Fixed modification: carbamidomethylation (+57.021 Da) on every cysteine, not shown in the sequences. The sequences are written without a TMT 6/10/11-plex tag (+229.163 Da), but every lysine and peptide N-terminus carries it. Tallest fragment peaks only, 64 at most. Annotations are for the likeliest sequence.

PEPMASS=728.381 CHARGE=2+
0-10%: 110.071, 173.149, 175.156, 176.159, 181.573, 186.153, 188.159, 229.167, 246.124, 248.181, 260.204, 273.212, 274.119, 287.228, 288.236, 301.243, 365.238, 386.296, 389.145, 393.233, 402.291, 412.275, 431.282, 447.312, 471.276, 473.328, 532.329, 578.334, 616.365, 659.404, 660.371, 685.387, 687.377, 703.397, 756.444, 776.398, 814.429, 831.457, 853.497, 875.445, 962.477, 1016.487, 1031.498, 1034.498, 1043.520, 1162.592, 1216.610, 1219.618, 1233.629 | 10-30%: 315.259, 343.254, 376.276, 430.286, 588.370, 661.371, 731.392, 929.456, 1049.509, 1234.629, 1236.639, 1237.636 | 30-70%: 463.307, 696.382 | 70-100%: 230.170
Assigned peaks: 376.28 y1, 463.31 y2, 578.33 y3, 343.25 b1, 430.29 b2, 616.37 b3, 731.39 b4, 661.37 y4-CH4SO, 776.40 y5-CH4SO, 962.48 y6-CH4SO, 1049.51 y7-CH4SO, 412.28 b2-H2O, 814.43 b5-CH4SO, 929.46 b6-CH4SO, 1016.49 b7-CH4SO, 315.26 a1, 402.29 a2, 588.37 a3, 703.40 a4, 696.38 prec-CH4SO++, 389.15 internal SWD, 230.17 cleaved tag
Candidates:
1) ISWDM(ox)DSK (prob. 99%)
Elemental formula: C58[13C]8H104N12[15N]2O20S
Calculated mass: 1454.7481 Da
Matched intensity: 71%
Measured neutral mass: 1454.747 Da

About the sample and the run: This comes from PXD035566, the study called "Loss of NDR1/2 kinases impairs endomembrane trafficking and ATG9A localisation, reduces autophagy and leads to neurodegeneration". Organism of origin: Mus musculus. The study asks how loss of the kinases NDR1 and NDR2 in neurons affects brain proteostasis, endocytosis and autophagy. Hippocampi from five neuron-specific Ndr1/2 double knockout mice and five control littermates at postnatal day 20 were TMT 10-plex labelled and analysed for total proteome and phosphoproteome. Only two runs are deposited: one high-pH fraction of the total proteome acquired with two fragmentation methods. Experimental condition: strain: C57BL/6J background; material: hippocampus; time: postnatal day 20; extract: total proteome (phospho-enrichment flow-through), high-pH reversed-phase fraction; tmt mix: 5 control and 5 Ndr1/2 double knockout hippocampi; fraction: high-pH fraction 4. The peptides come from proteins digested with trypsin. Instrument = Orbitrap Eclipse; fragmentation = HCD.